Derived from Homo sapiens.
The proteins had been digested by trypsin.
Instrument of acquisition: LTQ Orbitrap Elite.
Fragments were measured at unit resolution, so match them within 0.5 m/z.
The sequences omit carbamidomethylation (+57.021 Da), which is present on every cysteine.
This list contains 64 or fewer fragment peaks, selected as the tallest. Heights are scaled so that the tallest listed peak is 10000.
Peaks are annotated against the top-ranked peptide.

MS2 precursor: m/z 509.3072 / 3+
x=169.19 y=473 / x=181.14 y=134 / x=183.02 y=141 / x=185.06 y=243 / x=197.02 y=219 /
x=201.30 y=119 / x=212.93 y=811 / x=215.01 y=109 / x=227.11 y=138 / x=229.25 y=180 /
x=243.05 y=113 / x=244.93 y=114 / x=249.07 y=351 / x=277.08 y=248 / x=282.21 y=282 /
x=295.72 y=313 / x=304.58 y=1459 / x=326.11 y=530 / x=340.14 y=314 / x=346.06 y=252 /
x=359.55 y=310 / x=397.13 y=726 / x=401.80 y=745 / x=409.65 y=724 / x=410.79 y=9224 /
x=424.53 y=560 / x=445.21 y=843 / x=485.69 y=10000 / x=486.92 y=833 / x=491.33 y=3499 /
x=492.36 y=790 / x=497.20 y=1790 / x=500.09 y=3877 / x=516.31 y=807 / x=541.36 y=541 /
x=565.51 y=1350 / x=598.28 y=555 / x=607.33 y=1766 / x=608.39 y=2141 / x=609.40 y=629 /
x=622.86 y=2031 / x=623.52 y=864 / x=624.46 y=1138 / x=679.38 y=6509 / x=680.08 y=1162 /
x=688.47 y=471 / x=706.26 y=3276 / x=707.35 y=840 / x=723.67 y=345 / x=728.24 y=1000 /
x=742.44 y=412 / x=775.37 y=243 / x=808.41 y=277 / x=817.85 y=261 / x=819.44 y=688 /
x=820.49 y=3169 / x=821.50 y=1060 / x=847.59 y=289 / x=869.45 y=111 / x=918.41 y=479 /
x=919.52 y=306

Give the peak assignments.
608.39	y5
820.49	y7
410.79	y7(2+)
565.51	y10(2+)
622.86	y11(2+)
679.38	y12(2+)
728.24	y13(2+)
485.69	y13(3+)
169.19	b2
282.21	b3
397.13	b4
607.33	b6
706.26	b7
918.41	b9
304.58	y5(2+) or b6(2+)
609.40	y5 M+1
707.35	b7 M+1
821.50	y7 M+1

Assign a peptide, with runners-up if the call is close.
APLDIPVPDPVK(+4)EK(+4)
Probability correct: 99%

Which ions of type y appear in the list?
y5, y7, y10, y11, y12 and y13.